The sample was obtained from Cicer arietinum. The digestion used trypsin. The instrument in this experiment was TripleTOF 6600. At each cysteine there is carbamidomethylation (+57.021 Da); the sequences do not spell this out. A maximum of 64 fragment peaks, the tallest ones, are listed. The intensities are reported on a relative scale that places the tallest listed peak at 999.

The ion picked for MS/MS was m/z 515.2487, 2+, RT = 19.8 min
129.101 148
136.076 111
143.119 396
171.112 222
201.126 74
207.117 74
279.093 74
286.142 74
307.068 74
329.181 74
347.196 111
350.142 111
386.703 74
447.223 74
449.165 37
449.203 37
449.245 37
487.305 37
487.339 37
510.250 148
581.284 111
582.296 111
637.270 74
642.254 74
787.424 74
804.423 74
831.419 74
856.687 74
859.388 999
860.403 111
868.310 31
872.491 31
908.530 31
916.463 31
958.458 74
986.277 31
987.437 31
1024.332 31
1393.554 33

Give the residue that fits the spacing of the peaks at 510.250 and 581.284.
A difference of 71.034 is observed; it matches alanine (A), residue mass 71.037.

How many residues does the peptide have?
Number of residues: 9.

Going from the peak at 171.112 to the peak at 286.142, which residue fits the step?
gap=115.030; residue=aspartate (D); residue mass=115.027

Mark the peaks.
347.196 is y3; 510.250 is y4; 581.284 is y5; 859.388 is y7; 958.458 is y8; 171.112 is b2; 286.142 is b3; 449.203 is b4; 129.101 is y1-18; 201.126 is y2-17; 329.181 is y3-18; 143.119 is a2; 136.076 is Y immonium

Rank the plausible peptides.
AVDYAYEAK
Posterior probability: 99%
Not ruled out: none in contention